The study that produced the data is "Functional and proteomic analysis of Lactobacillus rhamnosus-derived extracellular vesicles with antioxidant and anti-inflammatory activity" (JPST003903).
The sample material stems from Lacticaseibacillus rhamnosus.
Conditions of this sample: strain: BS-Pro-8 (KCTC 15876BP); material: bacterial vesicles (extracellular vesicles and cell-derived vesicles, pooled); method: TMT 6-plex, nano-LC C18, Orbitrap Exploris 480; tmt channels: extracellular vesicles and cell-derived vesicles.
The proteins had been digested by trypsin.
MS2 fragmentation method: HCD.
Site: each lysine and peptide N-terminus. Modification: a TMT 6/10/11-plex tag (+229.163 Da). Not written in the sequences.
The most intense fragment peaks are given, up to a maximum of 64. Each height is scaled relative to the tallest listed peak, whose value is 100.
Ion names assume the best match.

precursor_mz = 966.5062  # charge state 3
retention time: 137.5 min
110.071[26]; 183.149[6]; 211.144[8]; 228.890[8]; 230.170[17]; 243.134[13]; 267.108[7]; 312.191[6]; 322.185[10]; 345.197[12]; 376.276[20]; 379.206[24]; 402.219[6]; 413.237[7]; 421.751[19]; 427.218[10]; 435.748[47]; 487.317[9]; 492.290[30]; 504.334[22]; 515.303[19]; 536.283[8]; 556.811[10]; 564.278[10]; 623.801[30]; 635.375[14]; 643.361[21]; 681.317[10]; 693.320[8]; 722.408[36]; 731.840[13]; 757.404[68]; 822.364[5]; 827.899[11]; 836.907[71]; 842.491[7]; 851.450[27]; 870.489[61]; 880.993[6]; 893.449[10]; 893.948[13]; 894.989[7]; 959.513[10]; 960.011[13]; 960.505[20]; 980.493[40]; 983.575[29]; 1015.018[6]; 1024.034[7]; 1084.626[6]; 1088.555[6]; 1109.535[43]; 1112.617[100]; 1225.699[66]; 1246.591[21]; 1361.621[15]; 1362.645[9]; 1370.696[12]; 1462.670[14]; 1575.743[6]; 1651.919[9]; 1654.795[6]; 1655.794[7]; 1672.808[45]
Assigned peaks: 376.276: y_1 | 504.334: y_2 | 635.375: y_3 | 722.408: y_4 | 851.450: y_5 | 980.493: y_6 | 1109.535: y_7 | 1246.591: y_8 | 623.801: y_8^2 | 1361.621: y_9 | 681.317: y_9^2 | 1462.670: y_10 | 731.840: y_10^2 | 1575.743: y_11 | 1672.808: y_12 | 836.907: y_12^2 | 893.449: y_13^2 | 345.197: b_1 | 402.219: b_2 | 515.303: b_3 | 643.361: b_4 | 757.404: b_5 | 870.489: b_6 | 983.575: b_7 | 1112.617: b_8 | 1225.699: b_9 | 1651.919: b_13 | 894.989: b_14^2 | 959.513: b_15^2 | 1024.034: b_16^2 | 1088.555: b_17^2 | 1654.795: y_12-18 | 1655.794: y_12-17 | 827.899: y_12-18^2 | 1015.018: b_16-18^2 | 842.491: a_6 | 1084.626: a_8 | 960.505: precursor-18^3 | 183.149: internal IP-28 | 211.144: internal IP | 243.134: internal LE | 267.108: internal HE | 312.191: internal PLT | 427.218: internal PLTD | 564.278: internal PLTDH | 693.320: internal PLTDHE | 110.071: immonium H | 230.170: intact tag | 893.948: y_13^2 isotope | 960.011: b_15^2 isotope
Assignment: N[+0.9840]GIQNILEIPLTDHEEESMQK
Confidence in the match: 99%
PTMs: deamidation on N1
Molecular formula: C119[13C]8H207N29[15N]2O43S
Theoretical neutral mass: 2896.4894 Da
Order taken from the database: none